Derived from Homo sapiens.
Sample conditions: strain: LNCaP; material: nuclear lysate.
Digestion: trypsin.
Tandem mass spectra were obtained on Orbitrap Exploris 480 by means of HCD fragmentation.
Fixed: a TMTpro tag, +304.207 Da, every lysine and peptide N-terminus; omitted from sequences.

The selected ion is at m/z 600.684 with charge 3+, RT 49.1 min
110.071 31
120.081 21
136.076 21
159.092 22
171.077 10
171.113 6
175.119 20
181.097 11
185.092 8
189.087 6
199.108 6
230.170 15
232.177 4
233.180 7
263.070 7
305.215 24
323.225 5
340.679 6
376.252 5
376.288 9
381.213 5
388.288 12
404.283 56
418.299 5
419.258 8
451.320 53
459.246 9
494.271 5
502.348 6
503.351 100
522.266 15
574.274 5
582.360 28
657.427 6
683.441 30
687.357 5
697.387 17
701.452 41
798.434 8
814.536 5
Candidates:
* VVPTLSTTDMK	0.99
Mods: only the fixed ones | Molecular formula: C67[13C]14H140N14[15N]4O24S | Explained intensity: 62% | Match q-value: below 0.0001 | Protein's organism: Homo sapiens
Assigned peaks: int(ST-H2O) = 171.077, int(PT-CO) = 171.113, int(PT-H2O) = 181.097, int(ST) = 189.087, int(PT) = 199.108, cleaved tag = 305.215, a1+ = 376.288, b1+ = 404.283, y1+ = 451.320, b2+ = 503.351, y2+ = 582.360, b4-H2O+ = 683.441, y3+ = 697.387, b4+ = 701.452, y4+ = 798.434, b5+ = 814.536